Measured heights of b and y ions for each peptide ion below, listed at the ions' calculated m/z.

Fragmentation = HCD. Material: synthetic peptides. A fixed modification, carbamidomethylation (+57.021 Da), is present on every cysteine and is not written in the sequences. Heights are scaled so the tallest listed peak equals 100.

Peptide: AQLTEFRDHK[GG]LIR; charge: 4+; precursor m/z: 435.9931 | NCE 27
175.119 / 8 y_1
200.103 / 28 b_2
288.203 / 7 y_2
322.216 / 4 y_4++
390.746 / 9 y_5++
400.232 / 8 y_8+++
401.287 / 10 y_3
414.235 / 6 b_4
443.246 / 6 y_9+++
476.928 / 40 y_10+++
514.623 / 99 y_11+++
526.310 / 5 y_7++
599.844 / 31 y_8++
643.425 / 9 y_4
664.365 / 64 y_9++
714.889 / 100 y_10++
771.431 / 3 y_11++
780.484 / 5 y_5

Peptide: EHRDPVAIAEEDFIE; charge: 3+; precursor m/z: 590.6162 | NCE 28
148.060 / 35 y_1
261.145 / 13 y_2
267.109 / 2 b_2
367.683 / 1 b_6++
403.201 / 3 b_7++
459.743 / 8 b_8++
495.262 / 8 b_9++
538.237 / 2 b_4
559.783 / 13 b_10++
624.304 / 9 b_11++
681.818 / 100 b_12++
734.358 / 4 b_6
755.352 / 41 b_13++
805.395 / 5 b_7
811.894 / 8 b_14++
918.479 / 11 b_8
989.516 / 3 b_9
1118.559 / 1 b_10
1362.628 / 3 b_12

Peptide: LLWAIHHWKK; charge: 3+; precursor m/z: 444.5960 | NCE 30
147.113 / 24 y_1
227.175 / 20 b_2
275.208 / 11 y_2
368.206 / 12 y_5++
424.748 / 13 y_6++
460.267 / 29 y_7++
461.287 / 17 y_3
484.292 / 2 b_4
553.306 / 100 y_8++
598.346 / 26 y_4
609.848 / 31 y_9++
735.405 / 28 y_5
848.489 / 19 y_6
919.526 / 29 y_7

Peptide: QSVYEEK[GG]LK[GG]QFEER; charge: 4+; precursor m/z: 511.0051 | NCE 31
175.119 / 18 y_1
216.098 / 10 b_2
290.640 / 7 y_4++
304.162 / 47 y_2
315.166 / 11 b_3
354.669 / 4 y_5++
433.204 / 66 y_3
435.902 / 3 y_8+++
445.230 / 1 b_9+++
475.738 / 31 y_6++
478.230 / 15 b_4
478.916 / 2 y_9+++
521.930 / 3 y_10+++
532.280 / 28 y_7++
546.272 / 2 b_8++
576.285 / 10 y_11+++
580.273 / 100 y_4
607.272 / 5 b_5
609.307 / 4 y_12+++
638.318 / 2 y_13+++
653.349 / 24 y_8++
667.341 / 3 b_9++
708.331 / 61 y_5
717.870 / 13 y_9++
736.315 / 6 b_6
782.392 / 10 y_10++
863.923 / 9 y_11++
950.469 / 11 y_6
1063.553 / 5 y_7
1091.537 / 2 b_8

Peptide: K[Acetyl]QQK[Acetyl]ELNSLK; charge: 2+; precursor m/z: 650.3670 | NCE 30
147.113 / 35 y_1
260.197 / 19 y_2
299.171 / 91 b_2
347.229 / 23 y_3
427.230 / 19 b_3
461.272 / 29 y_4
501.285 / 4 y_8++
520.772 / 9 b_8++
565.314 / 4 y_9++
574.356 / 38 y_5
597.336 / 19 b_4
703.398 / 39 y_6
726.378 / 15 b_5
839.462 / 10 b_6
873.504 / 51 y_7
953.505 / 3 b_7
1001.563 / 100 y_8
1040.537 / 4 b_8
1129.621 / 25 y_9

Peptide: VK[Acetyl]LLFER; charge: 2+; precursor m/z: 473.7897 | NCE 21
175.119 / 4 y_1
270.181 / 66 b_2
304.162 / 3 y_2
383.265 / 19 b_3
424.255 / 19 y_6++
451.230 / 15 y_3
496.349 / 5 b_4
564.314 / 29 y_4
643.418 / 1 b_5
677.398 / 100 y_5
772.460 / 1 b_6
847.504 / 11 y_6

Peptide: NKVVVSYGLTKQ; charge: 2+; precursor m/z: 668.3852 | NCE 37
147.076 / 48 y_1
243.145 / 92 b_2
275.171 / 63 y_2
342.214 / 100 b_3
376.219 / 43 y_3
441.282 / 34 b_4
489.303 / 8 y_4
540.350 / 8 b_5
546.325 / 30 y_5
627.382 / 4 b_6
709.388 / 19 y_6
796.420 / 37 y_7
847.467 / 4 b_8
895.488 / 28 y_8
994.557 / 41 y_9
1093.625 / 22 y_10

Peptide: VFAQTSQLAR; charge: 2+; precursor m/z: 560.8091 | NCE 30
175.119 / 11 y_1
246.156 / 8 y_2
247.144 / 53 b_2
318.181 / 9 b_3
359.240 / 5 y_3
402.222 / 4 y_7++
437.741 / 2 y_8++
446.240 / 2 b_4
487.299 / 7 y_4
511.275 / 4 y_9++
574.331 / 28 y_5
675.378 / 56 y_6
803.437 / 38 y_7
874.474 / 100 y_8
875.462 / 51 b_8
1021.543 / 10 y_9

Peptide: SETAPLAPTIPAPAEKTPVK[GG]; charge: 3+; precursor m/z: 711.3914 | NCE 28
217.082 / 40 b_2
261.156 / 24 y_1
318.130 / 32 b_3
360.224 / 2 y_2
389.167 / 14 b_4
457.277 / 26 y_3
486.219 / 3 b_5
492.280 / 96 y_8++
527.798 / 2 y_9++
558.325 / 10 y_4
576.325 / 46 y_10++
599.304 / 5 b_6
632.867 / 7 y_11++
670.341 / 20 b_7
686.420 / 6 y_5
731.917 / 43 y_13++
767.435 / 15 y_14++
815.462 / 11 y_6
823.977 / 2 y_15++
868.441 / 6 b_9
872.504 / 70 y_16++
886.499 / 9 y_7
908.022 / 8 y_17++
936.509 / 1 b_19++
958.546 / 5 y_18++
981.525 / 9 b_10
983.552 / 63 y_8
1054.589 / 9 y_9
1149.615 / 2 b_12
1151.642 / 100 y_10
1264.726 / 3 y_11
1365.774 / 2 y_12
1462.826 / 10 y_13

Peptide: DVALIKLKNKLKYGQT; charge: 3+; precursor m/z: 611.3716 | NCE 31
120.066 / 12 y_1
215.103 / 61 b_2
248.124 / 3 y_2
286.140 / 44 b_3
399.224 / 15 b_4
419.245 / 2 y_7++
468.209 / 5 y_4
476.267 / 6 y_8++
498.316 / 1 b_9++
512.308 / 3 b_5
562.364 / 5 b_10++
596.304 / 8 y_5
596.856 / 6 y_10++
618.906 / 2 b_11++
660.904 / 24 y_11++
682.953 / 2 b_12++
709.388 / 14 y_6
717.446 / 44 y_12++
753.487 / 3 b_7
764.485 / 2 b_13++
773.988 / 35 y_13++
792.995 / 2 b_14++
809.506 / 100 y_14++
837.483 / 4 y_7
857.025 / 8 b_15++
881.582 / 2 b_8
951.526 / 6 y_8
1079.621 / 4 y_9
1192.705 / 4 y_10
1320.800 / 1 y_11

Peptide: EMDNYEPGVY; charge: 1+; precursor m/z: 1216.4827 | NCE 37
182.081 / 86 y_1
261.090 / 63 b_2
281.150 / 64 y_2
338.171 / 17 y_3
376.117 / 51 b_3
435.224 / 100 y_4
490.160 / 18 b_4
653.224 / 31 b_5

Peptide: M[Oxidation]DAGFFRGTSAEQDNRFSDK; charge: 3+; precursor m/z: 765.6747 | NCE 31
147.113 / 35 y_1
262.140 / 7 y_2
263.070 / 54 b_2
334.107 / 33 b_3
349.172 / 5 y_3
383.696 / 50 y_6++
505.239 / 20 y_8++
569.760 / 9 y_9++
605.278 / 8 y_10++
879.414 / 24 y_15++
881.411 / 20 y_7
952.948 / 20 y_16++
981.459 / 100 y_17++
999.435 / 7 b_9
1009.470 / 29 y_8
1016.977 / 55 y_18++
1074.491 / 35 y_19++
1138.512 / 9 y_9

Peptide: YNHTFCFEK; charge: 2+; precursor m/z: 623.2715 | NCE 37
147.113 / 100 y_1
276.155 / 39 y_2
278.114 / 17 b_2
332.148 / 6 b_5++
415.172 / 43 b_3
423.224 / 48 y_3
484.718 / 39 y_7++
516.220 / 21 b_4
541.740 / 6 y_8++
583.254 / 58 y_4
663.289 / 16 b_5
730.323 / 52 y_5
823.319 / 19 b_6
831.371 / 91 y_6
968.429 / 31 y_7
970.388 / 4 b_7